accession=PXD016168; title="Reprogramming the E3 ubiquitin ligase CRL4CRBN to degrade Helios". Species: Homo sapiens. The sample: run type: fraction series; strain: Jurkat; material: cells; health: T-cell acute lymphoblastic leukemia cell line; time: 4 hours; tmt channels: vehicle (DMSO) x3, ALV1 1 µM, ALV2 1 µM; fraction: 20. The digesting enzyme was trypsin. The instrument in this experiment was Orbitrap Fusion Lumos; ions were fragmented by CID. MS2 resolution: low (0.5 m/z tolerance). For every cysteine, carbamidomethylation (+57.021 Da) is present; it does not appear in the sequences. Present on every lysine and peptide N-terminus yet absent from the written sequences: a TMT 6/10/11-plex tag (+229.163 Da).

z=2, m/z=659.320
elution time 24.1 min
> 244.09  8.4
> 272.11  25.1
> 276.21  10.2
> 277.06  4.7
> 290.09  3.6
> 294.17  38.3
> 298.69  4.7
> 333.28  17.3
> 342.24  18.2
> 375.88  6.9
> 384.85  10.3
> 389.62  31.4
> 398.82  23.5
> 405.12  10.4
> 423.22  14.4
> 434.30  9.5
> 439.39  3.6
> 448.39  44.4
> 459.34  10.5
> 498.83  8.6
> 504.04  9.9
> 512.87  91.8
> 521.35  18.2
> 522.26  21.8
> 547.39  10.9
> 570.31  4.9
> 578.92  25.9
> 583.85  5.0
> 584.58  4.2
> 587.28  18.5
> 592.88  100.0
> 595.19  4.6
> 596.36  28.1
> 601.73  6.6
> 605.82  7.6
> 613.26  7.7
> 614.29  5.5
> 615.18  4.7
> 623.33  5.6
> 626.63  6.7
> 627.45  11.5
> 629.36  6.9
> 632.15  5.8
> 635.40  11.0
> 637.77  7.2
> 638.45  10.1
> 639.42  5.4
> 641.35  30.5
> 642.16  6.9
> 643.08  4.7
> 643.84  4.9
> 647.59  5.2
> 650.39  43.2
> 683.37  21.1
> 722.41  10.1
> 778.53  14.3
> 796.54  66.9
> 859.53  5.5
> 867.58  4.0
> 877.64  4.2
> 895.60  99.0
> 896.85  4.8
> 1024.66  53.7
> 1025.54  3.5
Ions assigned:
* 294.17 = y(2)
* 423.22 = y(3)
* 522.26 = y(4)
* 635.40 = y(5)
* 722.41 = y(6)
* 859.53 = y(7)
* 459.34 = b(3)
* 596.36 = b(4)
* 683.37 = b(5)
* 342.24 = b(5) 2+
* 796.54 = b(6)
* 398.82 = b(6) 2+
* 895.60 = b(7)
* 448.39 = b(7) 2+
* 1024.66 = b(8)
* 512.87 = b(8) 2+
* 592.88 = b(9) 2+
* 276.21 = y(2)-H2O
* 405.12 = y(3)-H2O
* 778.53 = b(6)-H2O
* 877.64 = b(7)-H2O
* 867.58 = a(7)
* 650.39 = prec-H2O 2+
* 1025.54 = b(8) iso1
Shortlist:
1) ASAHSIVECD (near certain)
PTMs: only the fixed ones | Elemental formula: C51[13C]4H89N14[15N]O20S | Monoisotopic mass: 1316.6234 Da | Backbone bonds with an ion: 7 of 9 | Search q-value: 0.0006 | Source protein: Kinesin-like protein KIF11 (KIF11, P52732) | Location: 35-44 | Protein's organism: Homo sapiens | Observed mass: 1316.625 Da | Stretches of unproven order: A1-A3